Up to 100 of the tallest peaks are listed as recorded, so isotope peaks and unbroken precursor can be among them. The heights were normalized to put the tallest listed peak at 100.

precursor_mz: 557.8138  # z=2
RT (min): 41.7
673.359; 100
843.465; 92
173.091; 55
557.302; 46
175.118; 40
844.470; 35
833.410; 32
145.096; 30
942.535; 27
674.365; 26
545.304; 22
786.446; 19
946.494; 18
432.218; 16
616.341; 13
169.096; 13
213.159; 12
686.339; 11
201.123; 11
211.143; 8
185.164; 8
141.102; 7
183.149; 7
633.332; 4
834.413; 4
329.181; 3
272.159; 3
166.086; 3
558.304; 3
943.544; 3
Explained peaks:
145.096 → a2
173.091 → b2
175.118 → y1
272.159 → b3
329.181 → b4
432.218 → y4
545.304 → y5
616.341 → y6
673.359 → y7
674.365 → y7 M+1
786.446 → y8
843.465 → y9
844.470 → y9 M+1
942.535 → y10
943.544 → y10 M+1
Top hit: TAVGLGALAAN[+0.9840]R [0.98]
Monoisotopic mass: 1113.6142 Da
Mass error: -1.1 ppm
Share of listed intensity explained: 72%
Bonds covered: 8 of 11
Precursor neutral mass: 1113.613 Da
Residues whose order the peaks leave open: T1-A2, A9-N11

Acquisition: Sample conditions: extract: SP3 protein extraction, tryptic peptides. Enzymatic digestion was performed using trypsin. The instrument was Q Exactive.